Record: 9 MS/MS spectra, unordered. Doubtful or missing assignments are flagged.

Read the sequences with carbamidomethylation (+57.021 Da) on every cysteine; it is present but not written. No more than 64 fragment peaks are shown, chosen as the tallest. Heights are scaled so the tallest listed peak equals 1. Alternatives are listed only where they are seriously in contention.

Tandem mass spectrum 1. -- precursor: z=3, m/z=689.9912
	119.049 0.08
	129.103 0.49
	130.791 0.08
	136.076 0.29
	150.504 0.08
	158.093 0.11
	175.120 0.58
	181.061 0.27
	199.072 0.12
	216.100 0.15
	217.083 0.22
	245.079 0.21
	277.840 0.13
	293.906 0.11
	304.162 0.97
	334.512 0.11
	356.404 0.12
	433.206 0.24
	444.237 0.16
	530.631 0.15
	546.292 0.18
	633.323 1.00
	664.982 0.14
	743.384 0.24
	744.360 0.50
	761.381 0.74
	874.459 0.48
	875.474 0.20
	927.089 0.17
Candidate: DESQEGKQ(deam)QYLQSIEER - 0.40; DESQEGKQQ(deam)YLQSIEER - 0.35; DESQ(deam)EGKQQYLQSIEER - 0.25
The doubt is over which residue is modified.
Precursor neutral mass: 2066.952 Da
Explained peaks for the first candidate: 175.120 y1; 304.162 y2; 433.206 y3; 546.292 y4; 633.323 y5; 761.381 y6; 874.459 y7; 245.079 b2; 158.093 y1-NH3; 744.360 y6-NH3; 217.083 a2; 216.100 int. SQ; 136.076 imm(Y)

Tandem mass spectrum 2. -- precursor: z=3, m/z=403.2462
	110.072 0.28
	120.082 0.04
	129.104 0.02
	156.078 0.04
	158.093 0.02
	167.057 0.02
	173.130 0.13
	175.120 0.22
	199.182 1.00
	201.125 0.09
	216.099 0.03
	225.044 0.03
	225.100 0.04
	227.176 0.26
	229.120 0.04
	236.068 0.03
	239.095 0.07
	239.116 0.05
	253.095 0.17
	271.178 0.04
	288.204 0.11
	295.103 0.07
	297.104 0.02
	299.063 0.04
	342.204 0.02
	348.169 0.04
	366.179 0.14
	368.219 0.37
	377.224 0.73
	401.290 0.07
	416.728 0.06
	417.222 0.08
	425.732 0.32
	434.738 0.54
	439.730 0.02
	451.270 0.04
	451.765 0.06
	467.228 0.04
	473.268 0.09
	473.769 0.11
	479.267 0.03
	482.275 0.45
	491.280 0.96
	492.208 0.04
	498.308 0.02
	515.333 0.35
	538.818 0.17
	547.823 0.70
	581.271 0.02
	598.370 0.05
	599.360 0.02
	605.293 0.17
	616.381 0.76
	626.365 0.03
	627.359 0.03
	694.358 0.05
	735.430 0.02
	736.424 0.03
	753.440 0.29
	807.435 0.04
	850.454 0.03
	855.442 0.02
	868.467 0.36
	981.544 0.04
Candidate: LLLN(deam)HTNILR - 0.99
Precursor error: +6.9 ppm; Matched intensity: 87%; Bonds covered: 9 of 9; Precursor neutral mass: 1206.717 Da
Explained peaks: 175.120 y1; 288.204 y2; 401.290 y3; 515.333 y4; 616.381 y5; 753.440 y6; 377.224 y6^2+; 868.467 y7; 434.738 y7^2+; 981.544 y8; 491.280 y8^2+; 547.823 y9^2+; 227.176 b2; 807.435 b7; 158.093 y1-NH3; 271.178 y2-NH3; 498.308 y4-NH3; 598.370 y5-H2O; 599.360 y5-NH3; 735.430 y6-H2O; 368.219 y6-H2O^2+; 850.454 y7-H2O; 425.732 y7-H2O^2+; 482.275 y8-H2O^2+; 538.818 y9-H2O^2+; 451.765 b8-H2O^2+; 199.182 a2; 201.125 int. LN(deam)-CO; 216.099 int. TN; 225.100 int. N(deam)H-CO; 229.120 int. LN(deam); 239.116 int. HT; 253.095 int. N(deam)H; 342.204 int. LLN(deam); 366.179 int. LN(deam)H; 467.228 int. LN(deam)HT; 479.267 int. LLN(deam)H; 110.072 imm(H)

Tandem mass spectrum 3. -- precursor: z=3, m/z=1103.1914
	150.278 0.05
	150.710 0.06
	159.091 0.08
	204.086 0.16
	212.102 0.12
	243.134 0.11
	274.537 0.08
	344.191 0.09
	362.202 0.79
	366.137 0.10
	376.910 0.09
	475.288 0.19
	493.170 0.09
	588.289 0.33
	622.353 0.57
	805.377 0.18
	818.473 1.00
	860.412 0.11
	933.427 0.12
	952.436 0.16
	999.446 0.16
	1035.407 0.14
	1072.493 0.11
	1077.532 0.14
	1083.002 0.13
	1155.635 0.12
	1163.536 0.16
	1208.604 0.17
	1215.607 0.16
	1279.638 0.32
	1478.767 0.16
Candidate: LEFESAQFPNWYISTSQAENM(ox)PVFLGGTK - 0.90
Precursor error: -0.6 ppm; Matched intensity: 63%; Bonds covered: 10 of 28; Precursor neutral mass: 3306.552 Da
Explained peaks: 362.202 y4; 475.288 y5; 622.353 y6; 818.473 y8; 1208.604 y11; 1279.638 y12; 243.134 b2; 805.377 b7; 952.436 b8; 1163.536 b10; 344.191 y4-H2O; 212.102 int. PN; 159.091 imm(W)

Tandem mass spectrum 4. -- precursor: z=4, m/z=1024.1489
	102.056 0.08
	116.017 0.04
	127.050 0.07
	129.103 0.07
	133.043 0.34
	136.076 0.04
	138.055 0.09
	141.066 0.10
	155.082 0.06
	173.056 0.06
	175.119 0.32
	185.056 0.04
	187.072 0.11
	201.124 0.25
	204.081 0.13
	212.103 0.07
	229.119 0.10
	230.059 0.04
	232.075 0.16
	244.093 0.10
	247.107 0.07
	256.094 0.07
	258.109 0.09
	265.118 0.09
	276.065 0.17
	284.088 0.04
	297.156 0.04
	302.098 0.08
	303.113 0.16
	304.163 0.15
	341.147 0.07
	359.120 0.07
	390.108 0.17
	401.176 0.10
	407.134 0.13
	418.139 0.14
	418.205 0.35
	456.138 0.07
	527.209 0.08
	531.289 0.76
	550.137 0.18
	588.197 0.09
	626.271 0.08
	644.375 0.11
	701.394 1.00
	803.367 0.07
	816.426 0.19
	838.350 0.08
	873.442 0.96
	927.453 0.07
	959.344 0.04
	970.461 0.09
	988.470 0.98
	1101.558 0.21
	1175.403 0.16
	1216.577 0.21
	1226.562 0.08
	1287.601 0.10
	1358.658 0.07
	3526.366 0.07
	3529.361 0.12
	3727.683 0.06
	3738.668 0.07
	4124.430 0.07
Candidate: CDNCPYNHNPDQADTDNN(deam)GEGDACAADIDGDGILNER - 0.80; CDNCPYNHNPDQADTDN(deam)NGEGDACAADIDGDGILNER - 0.15
The doubt is over which residue is modified.
Precursor neutral mass: 4092.566 Da
Explained peaks for the first candidate: 175.119 y1; 304.163 y2; 418.205 y3; 531.289 y4; 644.375 y5; 701.394 y6; 816.426 y7; 873.442 y8; 988.470 y9; 1101.558 y10; 1216.577 y11; 1358.658 y13; 276.065 b2; 390.108 b3; 550.137 b4; 1175.403 b9; 588.197 b9^2+; 959.344 b16^2+; 401.176 y3-NH3; 970.461 y9-H2O; 133.043 a1; 173.056 int. N(deam)G; 187.072 int. AD; 201.124 int. DI-CO; 204.081 int. AC-CO; 212.103 int. NP; 229.119 int. DI; 232.075 int. AC; 244.093 int. DQ; 258.109 int. AAD; 284.088 int. N(deam)GE-H2O; 302.098 int. N(deam)GE; 303.113 int. ACA; 341.147 int. PDQ; 359.120 int. N(deam)GEG; 418.139 int. DACA; 527.209 int. PDQAD; 626.271 int. PYNHN; 102.056 imm(E); 136.076 imm(Y)

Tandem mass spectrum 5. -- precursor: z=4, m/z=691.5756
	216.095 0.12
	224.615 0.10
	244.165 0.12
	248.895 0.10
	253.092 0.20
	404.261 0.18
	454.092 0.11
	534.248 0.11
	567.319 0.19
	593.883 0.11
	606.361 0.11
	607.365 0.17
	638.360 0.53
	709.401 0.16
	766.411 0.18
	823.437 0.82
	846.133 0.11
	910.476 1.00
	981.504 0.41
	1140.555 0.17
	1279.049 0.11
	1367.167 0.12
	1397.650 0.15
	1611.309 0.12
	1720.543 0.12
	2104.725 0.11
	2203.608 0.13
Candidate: SPPSTGSTYGSSQKEESAASGGAAYTKR as its M+1 isotope - 0.90
Matched intensity: 64%; Bonds covered: 9 of 27; Precursor neutral mass: 2762.273 Da (M+1 peak)
Explained peaks: 404.261 y3; 567.319 y4; 638.360 y5; 709.401 y6; 766.411 y7; 823.437 y8; 910.476 y9; 981.504 y10; 1397.650 y14; 216.095 int. SQ

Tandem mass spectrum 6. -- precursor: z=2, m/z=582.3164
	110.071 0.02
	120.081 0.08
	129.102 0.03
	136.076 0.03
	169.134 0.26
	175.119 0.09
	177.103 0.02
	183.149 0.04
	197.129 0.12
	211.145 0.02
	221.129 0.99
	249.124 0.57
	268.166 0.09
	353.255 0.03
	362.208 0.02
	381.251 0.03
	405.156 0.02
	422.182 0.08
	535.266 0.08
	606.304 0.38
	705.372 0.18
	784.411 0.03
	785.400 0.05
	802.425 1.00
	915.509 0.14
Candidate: TFLPVALSCR - 0.99
Precursor error: +1.2 ppm; Matched intensity: 97%; Bonds covered: 7 of 9; Precursor neutral mass: 1162.618 Da
Explained peaks: 175.119 y1; 422.182 y3; 535.266 y4; 606.304 y5; 705.372 y6; 802.425 y7; 915.509 y8; 249.124 b2; 362.208 b3; 405.156 y3-NH3; 784.411 y7-H2O; 785.400 y7-NH3; 221.129 a2; 169.134 int. PV-CO; 183.149 int. LP-CO; 197.129 int. PV; 211.145 int. LP; 268.166 int. PVA; 381.251 int. LPVA; 120.081 imm(F)

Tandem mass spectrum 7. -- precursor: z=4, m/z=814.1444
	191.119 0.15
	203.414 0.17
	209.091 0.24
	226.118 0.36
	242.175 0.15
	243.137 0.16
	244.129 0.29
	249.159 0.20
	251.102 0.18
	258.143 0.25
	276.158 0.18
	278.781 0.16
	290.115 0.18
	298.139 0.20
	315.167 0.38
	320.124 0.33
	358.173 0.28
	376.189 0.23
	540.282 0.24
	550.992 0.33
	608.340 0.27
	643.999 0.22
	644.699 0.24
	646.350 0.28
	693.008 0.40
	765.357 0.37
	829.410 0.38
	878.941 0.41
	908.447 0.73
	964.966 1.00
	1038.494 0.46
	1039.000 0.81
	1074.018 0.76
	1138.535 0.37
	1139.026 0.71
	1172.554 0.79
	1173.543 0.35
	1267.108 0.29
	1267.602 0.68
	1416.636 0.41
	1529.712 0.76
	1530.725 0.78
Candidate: DKNSIYSGLEAFGDVKLEDTYFDRDVEK - 0.99
Precursor error: +0.7 ppm; Matched intensity: 73%; Bonds covered: 15 of 27; Precursor neutral mass: 3252.548 Da
Explained peaks: 276.158 y2; 646.350 y5; 908.447 y7; 1172.554 y9; 1416.636 y11; 1529.712 y12; 765.357 y12^2+; 829.410 y13^2+; 878.941 y14^2+; 964.966 y16^2+; 1038.494 y17^2+; 1074.018 y18^2+; 1138.535 y19^2+; 1267.108 y22^2+; 244.129 b2; 358.173 b3; 258.143 y2-H2O; 315.167 y5-NH3^2+; 226.118 b2-H2O; 540.282 b5-H2O; 251.102 int. YS; 320.124 int. FGD; 1039.000 y17^2+ isotope; 1267.602 y22^2+ isotope; 1530.725 y12 isotope

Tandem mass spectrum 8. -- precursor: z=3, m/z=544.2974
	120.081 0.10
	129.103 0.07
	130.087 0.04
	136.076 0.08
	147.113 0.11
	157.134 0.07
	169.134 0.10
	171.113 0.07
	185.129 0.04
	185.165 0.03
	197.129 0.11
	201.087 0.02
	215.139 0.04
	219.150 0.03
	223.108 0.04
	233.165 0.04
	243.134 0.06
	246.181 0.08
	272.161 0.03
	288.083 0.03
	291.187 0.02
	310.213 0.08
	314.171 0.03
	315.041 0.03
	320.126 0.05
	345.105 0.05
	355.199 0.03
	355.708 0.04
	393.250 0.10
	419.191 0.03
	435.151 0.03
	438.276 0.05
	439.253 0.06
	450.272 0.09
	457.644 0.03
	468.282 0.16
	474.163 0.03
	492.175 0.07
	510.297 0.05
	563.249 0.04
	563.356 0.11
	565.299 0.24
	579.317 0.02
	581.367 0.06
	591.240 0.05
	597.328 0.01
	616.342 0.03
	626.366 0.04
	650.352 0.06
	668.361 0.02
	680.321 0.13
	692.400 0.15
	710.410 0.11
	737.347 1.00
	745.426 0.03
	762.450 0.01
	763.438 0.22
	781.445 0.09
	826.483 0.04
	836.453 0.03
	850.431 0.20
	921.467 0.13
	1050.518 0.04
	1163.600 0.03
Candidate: LGTPVLQ(deam)ALGDGDFVK - 0.99
Precursor error: +5.5 ppm; Matched intensity: 80%; Bonds covered: 12 of 15; Precursor neutral mass: 1629.870 Da
Explained peaks: 147.113 y1; 246.181 y2; 393.250 y3; 197.129 y3^2+; 565.299 y5; 680.321 y6; 737.347 y7; 850.431 y8; 921.467 y9; 1050.518 y10; 1163.600 y11; 171.113 b2; 272.161 b3; 468.282 b5; 581.367 b6; 710.410 b7; 781.445 b8; 129.103 y1-H2O; 130.087 y1-NH3; 450.272 b5-H2O; 563.356 b6-H2O; 692.400 b7-H2O; 763.438 b8-H2O; 157.134 int. AL-CO; 185.129 int. AL; 201.087 int. Q(deam)A; 215.139 int. LQ(deam)-CO; 243.134 int. LQ(deam); 288.083 int. DGD; 310.213 int. PVL; 314.171 int. LQ(deam)A; 320.126 int. GDF; 345.105 int. GDGD; 355.199 int. GTPV; 419.191 int. GDFV; 435.151 int. DGDF; 439.253 int. PVLQ(deam); 120.081 imm(F)

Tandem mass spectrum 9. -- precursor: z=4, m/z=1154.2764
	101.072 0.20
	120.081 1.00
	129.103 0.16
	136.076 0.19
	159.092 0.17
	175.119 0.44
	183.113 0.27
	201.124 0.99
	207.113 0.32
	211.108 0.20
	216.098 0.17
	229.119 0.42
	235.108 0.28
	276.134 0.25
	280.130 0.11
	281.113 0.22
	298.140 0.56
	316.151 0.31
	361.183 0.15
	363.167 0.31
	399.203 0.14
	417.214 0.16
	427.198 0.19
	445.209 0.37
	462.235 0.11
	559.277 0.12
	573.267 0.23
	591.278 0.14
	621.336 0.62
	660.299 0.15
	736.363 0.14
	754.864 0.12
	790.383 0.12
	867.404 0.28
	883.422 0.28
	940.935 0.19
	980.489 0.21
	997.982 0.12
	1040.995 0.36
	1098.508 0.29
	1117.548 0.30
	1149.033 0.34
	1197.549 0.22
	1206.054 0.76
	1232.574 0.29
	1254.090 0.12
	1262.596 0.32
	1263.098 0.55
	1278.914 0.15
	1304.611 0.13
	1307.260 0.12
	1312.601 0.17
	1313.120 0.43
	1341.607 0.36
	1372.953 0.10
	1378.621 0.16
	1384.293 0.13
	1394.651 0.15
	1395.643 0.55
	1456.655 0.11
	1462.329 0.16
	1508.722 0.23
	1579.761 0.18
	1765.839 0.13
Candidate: EVSFQSTGESEWKDTNYTLNTDSLDWALYDHLMDFLADR as its M+1 isotope - 0.85; EVSFQSTGESEWKDTN(deam)YTLNTDSLDWALYDHLMDFLADR - 0.05
The extra dalton could be deamidation or an isotope peak.
Matched intensity: 90%; Bonds covered: 26 of 38; Precursor neutral mass: 4613.076 Da (M+1 peak)
Explained peaks for the first candidate: 175.119 y1; 361.183 y3; 621.336 y5; 736.363 y6; 867.404 y7; 980.489 y8; 1117.548 y9; 559.277 y9^2+; 1232.574 y10; 1395.643 y11; 1508.722 y12; 754.864 y12^2+; 1579.761 y13; 790.383 y13^2+; 1765.839 y14; 883.422 y14^2+; 940.935 y15^2+; 1040.995 y17^2+; 1098.508 y18^2+; 1149.033 y19^2+; 1206.054 y20^2+; 1262.596 y21^2+; 1313.120 y22^2+; 1394.651 y23^2+; 1278.914 y32^3+; 1312.601 y33^3+; 1341.607 y34^3+; 1384.293 y35^3+; 1462.329 y37^3+; 229.119 b2; 316.151 b3; 591.278 b5; 1378.621 y11-NH3; 1197.549 y20-NH3^2+; 1254.090 y21-NH3^2+; 1304.611 y22-NH3^2+; 211.108 b2-H2O; 298.140 b3-H2O; 445.209 b4-H2O; 573.267 b5-H2O; 660.299 b6-H2O; 201.124 a2; 207.113 int. SF-CO; 216.098 int. QS; 235.108 int. SF; 276.134 int. FQ; 363.167 int. SFQ; 462.235 int. VSFQ; 101.072 imm(Q); 120.081 imm(F); 136.076 imm(Y); 159.092 imm(W); 1263.098 y21^2+ isotope

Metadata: Species: Homo sapiens. Digested with trypsin. Fragmentation method: HCD.